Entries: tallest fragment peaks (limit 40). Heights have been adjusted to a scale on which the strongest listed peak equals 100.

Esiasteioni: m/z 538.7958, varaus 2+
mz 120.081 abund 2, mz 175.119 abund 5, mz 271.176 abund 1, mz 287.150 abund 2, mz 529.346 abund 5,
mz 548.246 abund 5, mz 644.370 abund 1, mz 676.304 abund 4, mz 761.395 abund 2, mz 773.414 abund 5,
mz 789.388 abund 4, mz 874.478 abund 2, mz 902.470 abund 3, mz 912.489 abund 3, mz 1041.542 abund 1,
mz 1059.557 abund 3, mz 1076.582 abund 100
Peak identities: 120.081 immonium F; 175.119 y1; 271.176 y2-NH3; 287.150 b2-NH3; 529.346 y4; 548.246 b4; 644.370 y5; 676.304 b5; 761.395 a6; 773.414 y6; 789.388 b6; 874.478 a7; 902.470 b7; 912.489 y7-NH3; 1076.582 p
Plausible peptides: {"FREDQIIR": "99%"}
Molecular formula: C47H77N15O14
Calculated monoisotopic mass: 1075.5774 Da
Precursor error: -0.4 ppm
Intensity explained: 97%
Observed mass: 1075.577 Da

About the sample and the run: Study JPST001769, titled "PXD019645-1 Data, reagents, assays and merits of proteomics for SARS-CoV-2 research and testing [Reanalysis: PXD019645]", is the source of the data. The sample was digested using trypsin. The instrument used was Orbitrap Fusion Lumos.